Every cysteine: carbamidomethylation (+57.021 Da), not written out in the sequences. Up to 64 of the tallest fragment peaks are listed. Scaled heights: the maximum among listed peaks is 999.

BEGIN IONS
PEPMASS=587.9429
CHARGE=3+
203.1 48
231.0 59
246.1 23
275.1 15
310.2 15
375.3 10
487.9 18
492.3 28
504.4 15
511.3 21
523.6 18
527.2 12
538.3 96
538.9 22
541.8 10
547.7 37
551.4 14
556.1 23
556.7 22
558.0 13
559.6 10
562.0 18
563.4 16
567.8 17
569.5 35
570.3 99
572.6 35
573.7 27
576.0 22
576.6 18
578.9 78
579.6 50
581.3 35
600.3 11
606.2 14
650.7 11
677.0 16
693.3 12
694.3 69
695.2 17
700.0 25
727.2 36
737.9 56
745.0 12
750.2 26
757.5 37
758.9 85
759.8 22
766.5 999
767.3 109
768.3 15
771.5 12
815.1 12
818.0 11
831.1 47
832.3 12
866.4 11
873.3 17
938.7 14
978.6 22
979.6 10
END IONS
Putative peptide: TEGSSTSEHKVDEEVK - secure
Modifications: none
Elemental formula: C71H116N20O32
Monoisotopic mass: 1760.8065 Da
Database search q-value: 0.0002
Protein match: Translation machinery-associated protein 22 (KP509_38G043600, A0A8T2Q4D0)
Measured neutral mass: 1760.807 Da
Order not fixed by the main ion series: S4-S7, E8-V11, D12-E14, V15-K16
Peak labels: 203.1 (a2); 231.0 (b2); 246.1 (y2); 556.7 (y9(2+)); 572.6 (b11(2+)); 737.9 (y13(2+)); 757.5 (y14-H2O(2+)); 758.9 (b14(2+)); 766.5 (y14(2+)); 831.1 (y15(2+))

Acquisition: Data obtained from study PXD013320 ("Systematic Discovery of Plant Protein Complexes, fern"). The sample was prepared from Ceratopteris richardii. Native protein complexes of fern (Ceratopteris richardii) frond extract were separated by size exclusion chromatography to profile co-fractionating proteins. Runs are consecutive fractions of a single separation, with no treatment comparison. Sample details: run type: fraction series; material: frond extract; extract: native extract, size exclusion chromatography. Protease for the digest: trypsin. Instrument | Orbitrap Fusion. The fragment scans are low resolution (about ±0.5 m/z).